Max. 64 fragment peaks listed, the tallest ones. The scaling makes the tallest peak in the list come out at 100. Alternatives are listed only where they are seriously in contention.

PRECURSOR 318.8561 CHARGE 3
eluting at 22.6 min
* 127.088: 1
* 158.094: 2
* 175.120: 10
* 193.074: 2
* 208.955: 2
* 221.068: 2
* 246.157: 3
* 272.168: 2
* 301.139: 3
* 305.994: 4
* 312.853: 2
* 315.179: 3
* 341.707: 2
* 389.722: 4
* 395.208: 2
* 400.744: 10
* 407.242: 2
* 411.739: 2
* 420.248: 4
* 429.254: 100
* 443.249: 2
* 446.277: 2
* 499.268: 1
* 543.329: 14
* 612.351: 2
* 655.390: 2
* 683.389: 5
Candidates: {"PGTRPSLAR": 0.99}
Mods: none | Chemical formula: C40H71N15O12 | Mass error: +6.1 ppm | Matched intensity: 83% | Cleavages seen: 6 of 8 | Protein match: Myosin light chain kinase 3 (MYLK3, Q32MK0) | Location: 424-432 | Organism: Homo sapiens | Neutral mass: 953.546 Da
Ion assignments: 429.254 = y8²⁺; 543.329 = y5; 400.744 = y7²⁺; 175.120 = y1; 420.248 = y8-H2O²⁺; 315.179 = internal-GTR; 246.157 = y2; 446.277 = y4; 395.208 = b4-NH3; 158.094 = y1-NH3; 312.853 = precursor-H2O³⁺; 272.168 = y5²⁺; 341.707 = y6-NH3²⁺; 127.088 = a2

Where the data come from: The sample was prepared from Homo sapiens. Fragmented by HCD.